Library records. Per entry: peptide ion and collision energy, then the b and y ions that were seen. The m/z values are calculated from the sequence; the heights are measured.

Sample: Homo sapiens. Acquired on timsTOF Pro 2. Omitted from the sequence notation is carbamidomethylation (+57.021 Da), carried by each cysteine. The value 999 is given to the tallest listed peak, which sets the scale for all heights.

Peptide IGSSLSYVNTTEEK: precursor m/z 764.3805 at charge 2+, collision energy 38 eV
Masse 1070.500 Int. 147 <y9+>
Masse 983.468 Int. 999 <y8+>
Masse 820.405 Int. 147 <y7+>
Masse 721.336 Int. 884 <y6+>
Masse 607.293 Int. 672 <y5+>

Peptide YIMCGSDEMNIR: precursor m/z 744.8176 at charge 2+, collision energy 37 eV
Masse 1212.481 Int. 425 <y10+>
Masse 1081.440 Int. 924 <y9+>
Masse 956.349 Int. 468 <b8+>
Masse 921.409 Int. 999 <y8+>
Masse 864.388 Int. 96 <y7+>
Masse 777.356 Int. 478 <y6+>
Masse 662.329 Int. 383 <y5+>
Masse 533.286 Int. 96 <y4+>
Masse 277.155 Int. 839 <b2+>

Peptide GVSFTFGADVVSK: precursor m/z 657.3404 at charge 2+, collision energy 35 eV
Masse 1157.584 Int. 256 <y11+>
Masse 1070.552 Int. 267 <y10+>
Masse 981.468 Int. 139 <b10+>
Masse 923.483 Int. 906 <y9+>
Masse 882.399 Int. 209 <b9+>
Masse 822.436 Int. 999 <y8+>
Masse 767.372 Int. 500 <b8+>
Masse 675.367 Int. 279 <y7+>
Masse 547.309 Int. 976 <y5+>
Masse 492.245 Int. 674 <b5+>
Masse 432.282 Int. 895 <y4+>

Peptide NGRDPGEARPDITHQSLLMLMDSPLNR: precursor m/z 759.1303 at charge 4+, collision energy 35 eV
Masse 1189.607 Int. 909 <y10+>
Masse 1101.558 Int. 551 <b20++>
Masse 1076.523 Int. 487 <y9+>
Masse 945.482 Int. 999 <y8+>
Masse 832.398 Int. 577 <y7+>
Masse 758.866 Int. 563 <b14++>
Masse 726.317 Int. 602 <b7+>
Masse 701.358 Int. 653 <y6+>
Masse 586.331 Int. 679 <y5+>
Masse 583.271 Int. 768 <b11++>
Masse 499.299 Int. 653 <y4+>

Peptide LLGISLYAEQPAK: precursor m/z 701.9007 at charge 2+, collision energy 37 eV
Masse 1176.626 Int. 378 <y11+>
Masse 1119.604 Int. 479 <y10+>
Masse 1006.520 Int. 495 <y9+>
Masse 919.488 Int. 487 <y8+>
Masse 831.497 Int. 420 <b8+>
Masse 806.404 Int. 655 <y7+>
Masse 643.341 Int. 697 <y6+>
Masse 572.304 Int. 453 <y5+>
Masse 484.313 Int. 554 <b5+>
Masse 443.261 Int. 621 <y4+>
Masse 315.203 Int. 999 <y3+>
Masse 284.197 Int. 789 <b3+>
Masse 227.175 Int. 554 <b2+>

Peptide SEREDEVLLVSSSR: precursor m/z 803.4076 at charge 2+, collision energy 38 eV
Masse 1257.632 Int. 573 <b11+>
Masse 1104.589 Int. 320 <y10+>
Masse 989.563 Int. 599 <y9+>
Masse 958.448 Int. 360 <b8+>
Masse 860.520 Int. 666 <y8+>
Masse 845.364 Int. 693 <b7+>
Masse 746.295 Int. 946 <b6+>
Masse 648.367 Int. 440 <y6+>
Masse 617.253 Int. 826 <b5+>
Masse 436.215 Int. 999 <y4+>

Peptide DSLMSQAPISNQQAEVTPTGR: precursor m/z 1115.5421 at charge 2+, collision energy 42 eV
Masse 1696.861 Int. 400 <y16+>
Masse 1497.766 Int. 235 <y14+>
Masse 1400.713 Int. 287 <y13+>
Masse 1287.629 Int. 182 <y12+>
Masse 1200.597 Int. 513 <y11+>
Masse 1086.554 Int. 313 <y10+>
Masse 958.495 Int. 330 <y9+>
Masse 943.455 Int. 174 <b9+>
Masse 830.437 Int. 182 <y8+>
Masse 759.400 Int. 235 <y7+>
Masse 733.319 Int. 921 <b7+>
Masse 662.281 Int. 321 <b6+>
Masse 630.357 Int. 78 <y6+>
Masse 534.223 Int. 434 <b5+>
Masse 531.289 Int. 573 <y5+>
Masse 447.191 Int. 643 <b4+>
Masse 430.241 Int. 999 <y4+>
Masse 316.150 Int. 495 <b3+>

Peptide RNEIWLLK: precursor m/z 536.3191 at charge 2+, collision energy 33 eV
Masse 925.525 Int. 384 <b7+>
Masse 915.530 Int. 256 <y7+>
Masse 812.441 Int. 768 <b6+>
Masse 699.357 Int. 999 <b5+>
Masse 672.444 Int. 51 <y5+>
Masse 559.360 Int. 307 <y4+>
Masse 513.278 Int. 451 <b4+>
Masse 400.194 Int. 866 <b3+>
Masse 373.281 Int. 328 <y3+>
Masse 271.151 Int. 348 <b2+>
Masse 260.197 Int. 292 <y2+>